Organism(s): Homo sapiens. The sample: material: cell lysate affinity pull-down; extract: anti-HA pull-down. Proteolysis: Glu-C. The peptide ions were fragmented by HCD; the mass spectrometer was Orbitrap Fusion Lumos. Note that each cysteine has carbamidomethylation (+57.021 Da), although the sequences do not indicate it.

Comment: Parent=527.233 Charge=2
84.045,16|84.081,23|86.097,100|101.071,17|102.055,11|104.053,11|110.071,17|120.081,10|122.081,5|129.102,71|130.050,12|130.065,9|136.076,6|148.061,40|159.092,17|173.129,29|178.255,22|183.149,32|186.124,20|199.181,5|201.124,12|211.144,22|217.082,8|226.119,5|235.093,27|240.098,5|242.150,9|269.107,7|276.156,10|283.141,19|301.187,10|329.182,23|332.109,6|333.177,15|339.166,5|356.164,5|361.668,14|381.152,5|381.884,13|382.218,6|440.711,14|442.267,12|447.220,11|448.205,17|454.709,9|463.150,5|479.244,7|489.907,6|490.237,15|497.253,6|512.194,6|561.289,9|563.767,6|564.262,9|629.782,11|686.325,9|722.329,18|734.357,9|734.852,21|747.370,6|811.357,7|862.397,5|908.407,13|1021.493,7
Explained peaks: {"148.061": "y1", "235.093": "y2", "201.124": "b2", "329.182": "b3", "442.267": "b4", "130.050": "y1-H2O", "217.082": "y2-H2O", "332.109": "y3-H2O", "463.150": "y4-H2O", "173.129": "a2", "301.187": "a3", "84.045": "immonium E-H2O", "86.097": "immonium L/I", "101.071": "immonium Q", "102.055": "immonium E", "104.053": "immonium M"}
Candidates, best first:
- SIQLMMDSE (prob. 99%)
Modifications: none | Chemical formula: C42H72N10O17S2 | Calculated mass: 1052.4518 Da | Share of listed intensity explained: 36% | From protein: RNA-binding protein 39 (RBM39, Q14498) | Residues: 278-286 | Neutral mass: 1052.451 Da | Order not fixed by the main ion series: S1-I2, M5-D7